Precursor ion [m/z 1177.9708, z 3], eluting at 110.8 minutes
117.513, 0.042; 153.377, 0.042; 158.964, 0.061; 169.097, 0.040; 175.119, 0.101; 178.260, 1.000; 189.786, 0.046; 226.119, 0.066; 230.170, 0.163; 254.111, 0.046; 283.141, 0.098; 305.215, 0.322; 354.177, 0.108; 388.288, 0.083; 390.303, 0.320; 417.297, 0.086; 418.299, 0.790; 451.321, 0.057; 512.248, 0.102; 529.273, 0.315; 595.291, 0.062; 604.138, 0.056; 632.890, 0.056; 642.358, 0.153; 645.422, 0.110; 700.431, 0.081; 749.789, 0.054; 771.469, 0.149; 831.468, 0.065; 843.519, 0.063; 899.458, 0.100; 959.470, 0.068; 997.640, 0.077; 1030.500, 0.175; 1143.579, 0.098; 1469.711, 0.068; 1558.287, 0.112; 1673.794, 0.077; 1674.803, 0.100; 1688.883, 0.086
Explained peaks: 169.097 is PA internal, 175.119 is y1, 226.119 is PQ internal, 283.141 is PAN internal, 305.215 is intact tag, 354.177 is PANA internal, 390.303 is a1, 418.299 is b1, 512.248 is y4-NH3, 529.273 is y4, 642.358 is y5, 700.431 is b4, 771.469 is b5, 899.458 is y7, 997.640 is b7, 1030.500 is y8, 1143.579 is y9, 1469.711 is y11, 1673.794 is y13, 1674.803 is y13 isotope
Sequence: [+304.2071]-LPANALLGEENK[+304.2071]GFYYLMQELPQER, probability 0.99
PTMs: a TMTpro tag on the N-terminus and a TMTpro tag on K12
Formula: C148[13C]14H253N35[15N]4O46S
Mass error: +5.0 ppm
Explained intensity: 59%
Cleavages seen: 12 of 24
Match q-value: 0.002
From protein: Long-chain specific acyl-CoA dehydrogenase, mitochondrial (Acadl, P51174)
Position in protein: 268-292
Species: Mus musculus
Measured neutral mass: 3530.891 Da
Stretches of unproven order: P2-N4, G8-K12, G13-F14, Q19-E20, P22-E24

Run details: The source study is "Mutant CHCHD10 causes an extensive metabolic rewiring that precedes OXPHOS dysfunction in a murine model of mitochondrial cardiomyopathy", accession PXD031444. Derived from Mus musculus. Conditions of this sample: material: heart. Peptides were produced with trypsin as the protease. Instrument = Orbitrap Fusion Lumos; fragmentation = HCD.